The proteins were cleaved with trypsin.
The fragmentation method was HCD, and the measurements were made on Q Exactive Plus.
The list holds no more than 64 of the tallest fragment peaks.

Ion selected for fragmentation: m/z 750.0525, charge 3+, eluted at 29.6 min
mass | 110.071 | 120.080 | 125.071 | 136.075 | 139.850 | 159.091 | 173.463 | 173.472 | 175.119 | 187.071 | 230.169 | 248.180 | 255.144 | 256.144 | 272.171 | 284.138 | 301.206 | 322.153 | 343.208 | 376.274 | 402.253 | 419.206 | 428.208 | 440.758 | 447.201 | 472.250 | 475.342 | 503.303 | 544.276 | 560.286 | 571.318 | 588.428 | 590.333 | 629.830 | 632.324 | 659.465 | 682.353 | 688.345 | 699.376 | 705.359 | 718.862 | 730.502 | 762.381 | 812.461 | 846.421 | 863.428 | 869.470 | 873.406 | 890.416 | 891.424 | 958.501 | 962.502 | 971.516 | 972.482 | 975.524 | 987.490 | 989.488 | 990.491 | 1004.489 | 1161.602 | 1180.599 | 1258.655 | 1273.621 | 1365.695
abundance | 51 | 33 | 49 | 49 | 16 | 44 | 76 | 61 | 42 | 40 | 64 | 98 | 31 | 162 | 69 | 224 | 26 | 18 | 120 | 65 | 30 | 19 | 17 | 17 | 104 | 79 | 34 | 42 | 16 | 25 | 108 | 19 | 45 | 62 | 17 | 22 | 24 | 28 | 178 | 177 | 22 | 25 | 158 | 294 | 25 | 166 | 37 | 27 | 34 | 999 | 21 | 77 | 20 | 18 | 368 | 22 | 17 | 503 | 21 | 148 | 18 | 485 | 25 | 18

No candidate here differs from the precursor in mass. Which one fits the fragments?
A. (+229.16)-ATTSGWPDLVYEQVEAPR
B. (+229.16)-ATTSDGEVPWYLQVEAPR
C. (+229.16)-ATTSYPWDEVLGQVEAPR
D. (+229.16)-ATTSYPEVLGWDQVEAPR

The answer is B.

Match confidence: very strong
Annotated peaks: 175.119 [y1]; 272.171 [y2]; 343.208 [y3]; 472.250 [y4]; 571.318 [y5]; 699.376 [y6]; 812.461 [y7]; 975.524 [y8]; 1161.602 [y9]; 1258.655 [y10]; 629.830 [y10++]; 301.206 [b1]; 402.253 [b2]; 503.303 [b3]; 590.333 [b4]; 705.359 [b5]; 762.381 [b6]; 891.424 [b7]; 990.491 [b8]; 1273.621 [b10]; 255.144 [y2-NH3]; 682.353 [y6-NH3]; 958.501 [y8-NH3]; 873.406 [b7-H2O]; 972.482 [b8-H2O]; 863.428 [a7]; 962.502 [a8]; 187.071 [internal GE]; 256.144 [internal PW-CO]; 284.138 [internal PW]; 447.201 [internal PWY]; 560.286 [internal PWYL]; 688.345 [internal PWYLQ]; 136.075 [Imm-Y]; 159.091 [Imm-W]; 230.169 [intact tag]